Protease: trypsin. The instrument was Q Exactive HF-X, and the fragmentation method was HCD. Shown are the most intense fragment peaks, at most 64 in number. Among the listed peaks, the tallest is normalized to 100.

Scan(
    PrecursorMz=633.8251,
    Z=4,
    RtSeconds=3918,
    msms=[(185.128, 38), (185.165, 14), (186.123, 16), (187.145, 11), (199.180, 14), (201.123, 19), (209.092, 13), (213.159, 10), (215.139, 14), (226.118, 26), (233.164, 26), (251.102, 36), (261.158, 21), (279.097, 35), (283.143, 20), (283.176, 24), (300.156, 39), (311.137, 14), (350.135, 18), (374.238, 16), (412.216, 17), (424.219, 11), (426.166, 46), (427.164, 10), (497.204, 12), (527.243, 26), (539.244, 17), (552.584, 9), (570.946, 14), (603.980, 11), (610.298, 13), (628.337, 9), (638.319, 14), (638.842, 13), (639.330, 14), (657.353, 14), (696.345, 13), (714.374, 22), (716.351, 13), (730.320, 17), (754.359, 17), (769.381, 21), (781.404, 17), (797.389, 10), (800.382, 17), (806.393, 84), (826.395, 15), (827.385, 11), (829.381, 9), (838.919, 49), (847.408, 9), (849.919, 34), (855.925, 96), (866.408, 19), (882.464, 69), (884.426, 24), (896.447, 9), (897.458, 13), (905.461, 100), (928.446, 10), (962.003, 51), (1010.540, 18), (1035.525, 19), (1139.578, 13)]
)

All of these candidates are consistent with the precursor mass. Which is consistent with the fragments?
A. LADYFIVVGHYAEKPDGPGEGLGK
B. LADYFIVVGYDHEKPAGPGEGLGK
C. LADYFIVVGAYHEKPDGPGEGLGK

The answer is B. Count the b and y ions that match: 13 for A, 16 for B and 13 for C.

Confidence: 0.99
Assignments:
- b2, 185.128
- IV-28 internal, 185.165
- y2-18, 186.123
- IV internal, 213.159
- PAG internal, 226.118
- FI-28 internal, 233.164
- DY-28 internal, 251.102
- FI internal, 261.158
- DY internal, 279.097
- YF-28 internal, 283.143
- b3, 300.156
- YF internal, 311.137
- ADY internal, 350.135
- y4, 374.238
- YFI internal, 424.219
- DYF internal, 426.166
- ADYF internal, 497.204
- y17^3, 570.946
- y18^3, 603.980
- b5, 610.298
- y13^2, 638.842
- y7, 657.353
- y14^2, 696.345
- y8, 714.374
- y15-17^2, 769.381
- y16-18^2, 797.389
- y16^2, 806.393
- y17-17^2, 847.408
- y17^2, 855.925
- y10, 882.464
- y18-18^2, 896.447
- y18^2, 905.461
- y19^2, 962.003
- y20^2, 1035.525